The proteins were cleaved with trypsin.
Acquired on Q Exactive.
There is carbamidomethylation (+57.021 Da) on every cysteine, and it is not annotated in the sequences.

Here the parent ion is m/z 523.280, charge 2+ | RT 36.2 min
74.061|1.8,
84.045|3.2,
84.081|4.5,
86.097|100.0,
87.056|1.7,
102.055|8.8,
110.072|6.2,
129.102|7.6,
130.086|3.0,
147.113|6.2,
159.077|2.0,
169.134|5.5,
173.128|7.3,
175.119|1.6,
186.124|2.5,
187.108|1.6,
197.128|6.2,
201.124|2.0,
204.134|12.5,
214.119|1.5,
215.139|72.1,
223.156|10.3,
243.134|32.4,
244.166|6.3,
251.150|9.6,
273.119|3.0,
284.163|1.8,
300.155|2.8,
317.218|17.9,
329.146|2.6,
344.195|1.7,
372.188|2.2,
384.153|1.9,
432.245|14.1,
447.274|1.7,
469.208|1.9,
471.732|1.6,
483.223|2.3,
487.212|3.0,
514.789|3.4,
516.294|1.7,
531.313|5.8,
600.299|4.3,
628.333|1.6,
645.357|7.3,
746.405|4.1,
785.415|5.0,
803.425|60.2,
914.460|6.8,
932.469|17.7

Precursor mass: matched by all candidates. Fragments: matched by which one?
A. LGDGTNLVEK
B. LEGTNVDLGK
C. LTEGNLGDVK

Candidate B: LEGTNVDLGK. Matched b and y ions stand at 2 for A, 11 for B and 6 for C.

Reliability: secure
Assignments:
imm T: 74.061
imm E-H2O: 84.045
imm K-NH3: 84.081
imm L/I: 86.097
imm N: 87.056
imm E: 102.055
y1-H2O: 129.102
y1-NH3: 130.086
y1: 147.113
int GT: 159.077
y2-H2O: 186.124
y2-NH3: 187.108
y2: 204.134
int NV: 214.119
a2: 215.139
b2: 243.134
int GTN: 273.119
b3: 300.155
y3: 317.218
int NVD: 329.146
int GTNV: 372.188
y4: 432.245
y5: 531.313
y6-NH3: 628.333
y6: 645.357
y7: 746.405
y8-H2O: 785.415
y8: 803.425
y9-H2O: 914.460
y9: 932.469